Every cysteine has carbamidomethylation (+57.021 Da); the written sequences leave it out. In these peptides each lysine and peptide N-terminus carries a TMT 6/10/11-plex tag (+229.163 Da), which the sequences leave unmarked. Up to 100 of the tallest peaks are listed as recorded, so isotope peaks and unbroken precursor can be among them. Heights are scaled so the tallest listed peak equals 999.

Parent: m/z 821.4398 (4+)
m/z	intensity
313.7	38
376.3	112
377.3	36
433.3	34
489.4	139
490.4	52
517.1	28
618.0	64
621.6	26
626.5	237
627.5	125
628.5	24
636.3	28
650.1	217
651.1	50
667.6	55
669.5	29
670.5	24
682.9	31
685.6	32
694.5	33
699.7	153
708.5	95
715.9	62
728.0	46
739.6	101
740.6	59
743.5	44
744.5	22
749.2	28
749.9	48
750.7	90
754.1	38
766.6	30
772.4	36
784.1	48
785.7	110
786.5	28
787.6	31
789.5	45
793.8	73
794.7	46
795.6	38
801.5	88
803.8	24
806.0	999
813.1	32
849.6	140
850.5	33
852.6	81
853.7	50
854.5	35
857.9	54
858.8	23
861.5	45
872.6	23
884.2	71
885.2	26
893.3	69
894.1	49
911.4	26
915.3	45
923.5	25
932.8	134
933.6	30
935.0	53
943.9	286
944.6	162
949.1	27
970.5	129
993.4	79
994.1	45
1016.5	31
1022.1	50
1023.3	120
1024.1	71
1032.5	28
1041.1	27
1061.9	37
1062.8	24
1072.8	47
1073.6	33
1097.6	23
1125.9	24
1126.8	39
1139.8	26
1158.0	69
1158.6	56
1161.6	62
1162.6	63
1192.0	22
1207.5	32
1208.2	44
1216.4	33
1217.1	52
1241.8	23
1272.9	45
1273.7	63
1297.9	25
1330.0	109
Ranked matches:
#1 M(ox)QWQNVEHVGDQSPYVTSVILHIK - 99%
Monoisotopic mass: 3281.7273 Da
Precursor error: +0.9 ppm
Backbone bonds with an ion: 13 of 23
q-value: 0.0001
From protein: Vacuolar protein sorting-associated protein 53 homolog (VPS53, Q5VIR6)
Order not fixed by the main ion series: M1-V6, G10-D11, S13-Y15, T17-V19
Fragment ions: 376.3 = y1 | 489.4 = y2 | 490.4 = y2 isotope | 626.5 = y3 | 627.5 = y3 isotope | 650.1 = b8 2+ | 699.7 = b9 2+ | 708.5 = y17 3+ | 739.6 = y4 | 740.6 = y4 isotope | 785.7 = b11 2+ | 801.5 = b4-H2O | 849.6 = b12 2+ | 852.6 = y5 | 853.7 = y5 isotope | 943.9 = y15 2+ | 1023.3 = b15 2+ | 1032.5 = b6 | 1139.8 = y8 | 1161.6 = b7

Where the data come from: Organism of origin: Homo sapiens. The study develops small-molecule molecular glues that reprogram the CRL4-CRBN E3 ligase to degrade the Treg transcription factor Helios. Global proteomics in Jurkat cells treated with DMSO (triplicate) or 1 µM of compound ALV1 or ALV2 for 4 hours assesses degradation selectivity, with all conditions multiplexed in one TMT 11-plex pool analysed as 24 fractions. Experimental condition: run type: fraction series; strain: Jurkat; material: cells; health: T-cell acute lymphoblastic leukemia cell line; time: 4 hours; tmt channels: vehicle (DMSO) x3, ALV1 1 µM, ALV2 1 µM; fraction: 8. Enzyme used for proteolysis: trypsin. Setup: Orbitrap Fusion Lumos, CID. Fragment masses are of low resolution, good to about 0.5 m/z.